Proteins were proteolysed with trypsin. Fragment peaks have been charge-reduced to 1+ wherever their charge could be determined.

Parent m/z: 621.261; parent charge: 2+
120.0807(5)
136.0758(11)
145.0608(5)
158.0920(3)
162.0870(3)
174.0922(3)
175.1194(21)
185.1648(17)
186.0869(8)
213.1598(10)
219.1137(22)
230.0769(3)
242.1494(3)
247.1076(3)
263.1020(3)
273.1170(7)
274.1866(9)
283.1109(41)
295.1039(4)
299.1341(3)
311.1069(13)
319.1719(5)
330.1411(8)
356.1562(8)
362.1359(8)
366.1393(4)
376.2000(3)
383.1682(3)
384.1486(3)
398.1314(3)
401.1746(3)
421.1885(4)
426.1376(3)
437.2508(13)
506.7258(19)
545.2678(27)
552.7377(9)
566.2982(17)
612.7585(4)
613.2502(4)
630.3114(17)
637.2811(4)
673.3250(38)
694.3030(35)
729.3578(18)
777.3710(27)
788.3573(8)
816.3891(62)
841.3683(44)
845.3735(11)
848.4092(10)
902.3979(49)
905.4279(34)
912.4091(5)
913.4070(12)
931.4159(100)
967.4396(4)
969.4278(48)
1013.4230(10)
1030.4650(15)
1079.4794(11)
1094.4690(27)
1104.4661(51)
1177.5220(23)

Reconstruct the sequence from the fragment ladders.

The neutral mass calculated from the precursor m/z 621.261 and charge 2+ is 1240.507 Da.

The y ions, taken from the C-terminus, build up from water plus a proton (19.018):
y1 175.1194: +156.1016 = R
y2 274.1866: +99.0672 = V
y3 437.2508: +163.0642 = Y
y4 566.2982: +129.0474 = E
y5 729.3578: +163.0596 = Y
y6 816.3891: +87.0313 = S
y7 931.4159: +115.0268 = D
y8 1094.4690: +163.0531 = Y
What is left from the last y ion to MH+: 147.05 = M(+15.99)

In the b series, reading runs from the N-terminus and begins at a proton (1.007):
b2 311.1069: +310.0996 = possibly M(+15.99) + Y
b3 426.1376: +115.0307 = D

The peptide M[Oxidation]YDSYEYVR is the match, with a theoretical mass of 1240.507 Da.

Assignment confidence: 99%
Matched peaks: 136.0758 Y immonium, 158.0920 y1-NH3, 175.1194 y1, 247.1076 b2-CH4SO, 274.1866 y2, 283.1109 a2, 311.1069 b2, 362.1359 b3-CH4SO, 426.1376 b3, 437.2508 y3, 566.2982 y4, 729.3578 y5, 816.3891 y6, 913.4070 y7-H2O, 931.4159 y7, 1094.4690 y8